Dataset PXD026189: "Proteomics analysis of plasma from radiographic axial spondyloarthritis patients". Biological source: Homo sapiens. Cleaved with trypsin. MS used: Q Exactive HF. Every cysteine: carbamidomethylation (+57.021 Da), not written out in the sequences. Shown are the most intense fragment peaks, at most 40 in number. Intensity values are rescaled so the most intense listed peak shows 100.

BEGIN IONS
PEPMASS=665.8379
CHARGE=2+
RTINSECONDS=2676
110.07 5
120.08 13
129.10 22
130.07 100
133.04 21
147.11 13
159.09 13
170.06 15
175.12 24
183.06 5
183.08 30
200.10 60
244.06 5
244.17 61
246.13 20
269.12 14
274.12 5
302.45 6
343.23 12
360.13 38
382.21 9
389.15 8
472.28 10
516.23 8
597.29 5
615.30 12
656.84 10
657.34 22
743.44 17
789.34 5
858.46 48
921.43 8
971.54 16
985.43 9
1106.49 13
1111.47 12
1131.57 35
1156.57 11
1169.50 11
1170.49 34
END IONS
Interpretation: AQCIDGTIEVPK - 99%
Mods: only the fixed ones; Calculated monoisotopic mass: 1329.6599 Da; Bonds covered: 7 of 11; Precursor neutral mass: 1329.661 Da; Peptide ends: one end was not made by the enzyme; Order not shown by the fragments: A1-Q2, D5-I8
Peak annotations:
129.10	y1-H2O
133.04	imm. C(cam)
147.11	y1
183.08	b2-NH3
200.10	b2
244.17	y2
246.13	CI-CO internal
274.12	CI internal
343.23	y3
360.13	b3
389.15	CID internal
472.28	y4
858.46	y8
971.54	y9
1131.57	y10